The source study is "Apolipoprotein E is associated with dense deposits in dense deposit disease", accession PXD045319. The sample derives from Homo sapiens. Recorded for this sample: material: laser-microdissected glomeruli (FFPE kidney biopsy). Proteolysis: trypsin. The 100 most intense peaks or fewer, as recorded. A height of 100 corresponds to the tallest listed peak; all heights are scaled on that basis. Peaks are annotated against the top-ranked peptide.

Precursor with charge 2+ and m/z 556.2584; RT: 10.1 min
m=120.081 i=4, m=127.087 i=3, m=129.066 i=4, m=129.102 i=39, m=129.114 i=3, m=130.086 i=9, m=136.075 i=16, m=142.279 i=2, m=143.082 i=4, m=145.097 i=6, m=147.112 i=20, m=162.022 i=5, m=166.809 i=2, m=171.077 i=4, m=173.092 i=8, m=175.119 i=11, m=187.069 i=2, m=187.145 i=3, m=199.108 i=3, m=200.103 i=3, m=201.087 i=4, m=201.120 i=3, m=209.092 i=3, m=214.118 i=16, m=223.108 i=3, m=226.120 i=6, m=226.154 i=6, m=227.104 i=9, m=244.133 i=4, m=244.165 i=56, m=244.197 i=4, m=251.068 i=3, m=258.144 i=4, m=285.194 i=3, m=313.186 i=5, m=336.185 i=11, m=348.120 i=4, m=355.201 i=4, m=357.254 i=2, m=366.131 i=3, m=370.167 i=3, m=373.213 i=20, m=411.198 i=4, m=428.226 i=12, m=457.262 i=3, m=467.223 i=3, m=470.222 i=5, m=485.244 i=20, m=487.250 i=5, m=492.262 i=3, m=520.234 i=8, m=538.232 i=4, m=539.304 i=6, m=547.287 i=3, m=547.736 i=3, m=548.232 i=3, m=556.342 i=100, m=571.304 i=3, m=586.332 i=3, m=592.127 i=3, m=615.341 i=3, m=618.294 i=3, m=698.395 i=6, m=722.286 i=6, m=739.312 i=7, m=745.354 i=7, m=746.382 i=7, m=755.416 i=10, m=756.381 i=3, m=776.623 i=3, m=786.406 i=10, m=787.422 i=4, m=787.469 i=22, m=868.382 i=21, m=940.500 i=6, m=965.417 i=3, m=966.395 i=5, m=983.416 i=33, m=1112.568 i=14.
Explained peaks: 129.102 is y(1)-H2O | 130.086 is y(1)-NH3 | 136.075 is Y immonium | 147.112 is y(1) | 226.120 is b(2)-H2O | 227.104 is b(2)-NH3 | 244.133 is b(2) | 258.144 is y(2)-H2O | 348.120 is int N(deam)SY-H2O | 355.201 is y(3)-H2O | 366.131 is int N(deam)SY | 373.213 is y(3) | 470.222 is y(4)-NH3 | 487.250 is y(4) | 547.736 is precursor-NH3++ | 618.294 is y(5) | 722.286 is b(6)-NH3 | 739.312 is b(6) | 868.382 is y(7) | 965.417 is b(8) | 966.395 is y(8)-NH3 | 983.416 is y(8)
Best match: KN(deam)SYMNPEK
Match confidence: confident
Mods: deamidation on N2; Molecular formula: C47H74N12O17S; Calculated monoisotopic mass: 1110.5016 Da; Error: +0.6 ppm; Source protein: Neprilysin (MME, P08473); Organism: Homo sapiens; Stretches of unproven order: S3-Y4, P7-E8